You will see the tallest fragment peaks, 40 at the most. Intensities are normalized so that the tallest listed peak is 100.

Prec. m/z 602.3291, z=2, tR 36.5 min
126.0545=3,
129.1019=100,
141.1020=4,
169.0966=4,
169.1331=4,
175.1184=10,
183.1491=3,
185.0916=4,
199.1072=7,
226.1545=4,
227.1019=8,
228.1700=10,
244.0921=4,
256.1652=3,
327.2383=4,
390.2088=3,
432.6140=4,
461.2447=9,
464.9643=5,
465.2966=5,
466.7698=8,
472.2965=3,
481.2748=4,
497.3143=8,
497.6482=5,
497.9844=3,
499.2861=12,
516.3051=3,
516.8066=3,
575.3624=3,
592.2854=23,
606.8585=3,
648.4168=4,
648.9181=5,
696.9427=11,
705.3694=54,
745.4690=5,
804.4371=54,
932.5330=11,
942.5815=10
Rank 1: GDVKVIMATNR
Estimated confidence: confident
Modifications: none; Elemental formula: C50H90N16O16S; Calculated monoisotopic mass: 1202.6441 Da; Error: -0.4 ppm; Matched intensity: 49%; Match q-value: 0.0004; From protein: 26S proteasome regulatory subunit 4 (PSMC1, P62191); Residues: 323-333; Measured neutral mass: 1202.644 Da; Stretches of unproven order: G1-D2, T9-N10
Peak annotations: {"y_1": 175.12, "y_3": 390.21, "y_4": 461.24, "y_5": 592.29, "y_6": 705.37, "y_7": 804.44, "y_8": 932.53, "y_8++": 466.77, "y_9++": 516.31, "b_5": 499.29, "b_5-H2O": 481.27, "int(VK)": 228.17, "int(VKV)": 327.24, "int(KVIM)": 472.30, "y_9++ 13C": 516.81}

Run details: Species in the dataset: Homo sapiens and Doryteuthis pealeii. The digest was prepared with trypsin. The measurements used Orbitrap Exploris 480 as the mass spectrometer and HCD for fragmentation.